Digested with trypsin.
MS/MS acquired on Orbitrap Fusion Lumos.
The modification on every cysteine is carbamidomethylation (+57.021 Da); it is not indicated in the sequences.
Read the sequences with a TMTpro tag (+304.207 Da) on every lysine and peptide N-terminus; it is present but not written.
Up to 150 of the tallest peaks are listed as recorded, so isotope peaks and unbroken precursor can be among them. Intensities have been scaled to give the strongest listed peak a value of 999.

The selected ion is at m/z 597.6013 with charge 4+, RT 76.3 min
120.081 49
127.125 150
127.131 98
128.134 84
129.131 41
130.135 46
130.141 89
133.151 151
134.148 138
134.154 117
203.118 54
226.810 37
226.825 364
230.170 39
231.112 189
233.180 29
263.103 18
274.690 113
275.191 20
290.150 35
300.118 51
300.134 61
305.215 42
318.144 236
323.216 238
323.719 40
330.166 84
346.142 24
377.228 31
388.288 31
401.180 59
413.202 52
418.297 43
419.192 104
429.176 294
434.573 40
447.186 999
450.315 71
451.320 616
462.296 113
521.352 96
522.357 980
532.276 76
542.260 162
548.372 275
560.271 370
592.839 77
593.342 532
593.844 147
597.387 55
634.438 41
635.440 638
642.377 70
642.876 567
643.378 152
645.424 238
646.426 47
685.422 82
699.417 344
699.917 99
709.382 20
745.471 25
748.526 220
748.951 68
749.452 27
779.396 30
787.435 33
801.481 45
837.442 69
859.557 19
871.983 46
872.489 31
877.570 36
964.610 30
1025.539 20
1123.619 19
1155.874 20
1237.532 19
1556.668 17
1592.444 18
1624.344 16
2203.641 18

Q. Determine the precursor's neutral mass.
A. In daltons, 2386.376, from (m/z − 1.00728) × 4.

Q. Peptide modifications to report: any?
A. No.

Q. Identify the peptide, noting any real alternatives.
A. {"GEKFDVIVMDPPK": "99%"}

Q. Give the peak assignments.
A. 120.08: immonium F; 127.13: tag reporter; 127.13: tag reporter; 128.13: tag reporter; 129.13: tag reporter; 130.14: tag reporter; 130.14: tag reporter; 133.15: tag reporter; 134.15: tag reporter; 134.15: tag reporter; 274.69: y2 2+; 275.19: y2 2+ isotope; 305.22: cleaved tag; 323.22: y3 2+; 323.72: y3 2+ isotope; 346.14: internal-VMD; 451.32: y1; 462.30: b3 2+; 548.37: y2; 593.34: b5 2+; 593.84: b5 2+ isotope; 642.88: b6 2+; 643.38: b6 2+ isotope; 645.42: y3; 646.43: y3 isotope; 699.42: b7 2+; 699.92: b7 2+ isotope; 748.95: b8 2+; 749.45: b8 2+ isotope; 871.98: b10 2+; 872.49: b10 2+ isotope

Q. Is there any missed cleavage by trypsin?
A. Missed after K3; count 1.